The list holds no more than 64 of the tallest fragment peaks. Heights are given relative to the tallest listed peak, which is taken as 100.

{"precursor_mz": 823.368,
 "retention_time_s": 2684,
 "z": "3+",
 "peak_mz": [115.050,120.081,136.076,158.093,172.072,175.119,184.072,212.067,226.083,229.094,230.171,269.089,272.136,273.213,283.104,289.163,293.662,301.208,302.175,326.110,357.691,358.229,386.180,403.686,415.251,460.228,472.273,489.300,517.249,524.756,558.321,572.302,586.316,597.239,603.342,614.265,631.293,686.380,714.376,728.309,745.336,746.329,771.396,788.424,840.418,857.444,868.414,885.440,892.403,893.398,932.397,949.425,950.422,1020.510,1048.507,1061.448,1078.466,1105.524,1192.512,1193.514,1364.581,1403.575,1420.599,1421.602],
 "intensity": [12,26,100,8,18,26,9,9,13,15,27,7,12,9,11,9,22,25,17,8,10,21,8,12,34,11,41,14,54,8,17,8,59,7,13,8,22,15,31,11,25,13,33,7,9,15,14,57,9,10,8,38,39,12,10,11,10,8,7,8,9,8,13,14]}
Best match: [TMT6plex]-AGGGNQGNYGGNNQ[Deamidated]GFNNGGNNR (0.95)
Modified residues: a TMT 6/10/11-plex tag on the N-terminus and deamidation on Q14
Elemental formula: C95[13C]4H147N36[15N]O38
Calculated mass: 2467.0812 Da
Explained intensity: 82%
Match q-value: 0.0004
Peak labels:
- internal-GG, 115.050
- imm F, 120.081
- imm Y, 136.076
- y1-NH3, 158.093
- internal-GN, 172.072
- y1, 175.119
- internal-NN, 229.094
- cleaved tag, 230.171
- y2-NH3, 272.136
- a1, 273.213
- y2, 289.163
- b1, 301.208
- b2, 358.229
- y3-NH3, 386.180
- b3, 415.251
- y4, 460.228
- b4, 472.273
- y5, 517.249
- a5, 558.321
- b5, 586.316
- y6-NH3, 614.265
- y6, 631.293
- a6, 686.380
- b6, 714.376
- y7-NH3, 728.309
- y7, 745.336
- b7, 771.396
- a8, 857.444
- b8-NH3, 868.414
- b8, 885.440
- y8, 892.403
- y8 M+1, 893.398
- y9-NH3, 932.397
- y9, 949.425
- y9 M+1, 950.422
- a9, 1020.510
- b9, 1048.507
- y10-NH3, 1061.448
- y10, 1078.466
- b10, 1105.524
- y11, 1192.512
- y11 M+1, 1193.514
- y14-NH3, 1403.575
- y14, 1420.599
- y14 M+1, 1421.602

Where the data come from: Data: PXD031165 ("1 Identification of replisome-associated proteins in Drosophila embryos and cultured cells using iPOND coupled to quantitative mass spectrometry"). The sample material stems from Drosophila melanogaster. Sample conditions: extract: iPOND streptavidin pull-down of EdU-labelled nascent chromatin; multiplexed conditions: EdU pulse and thymidine chase replicates. Digestion was done with trypsin. The fragments were produced by HCD.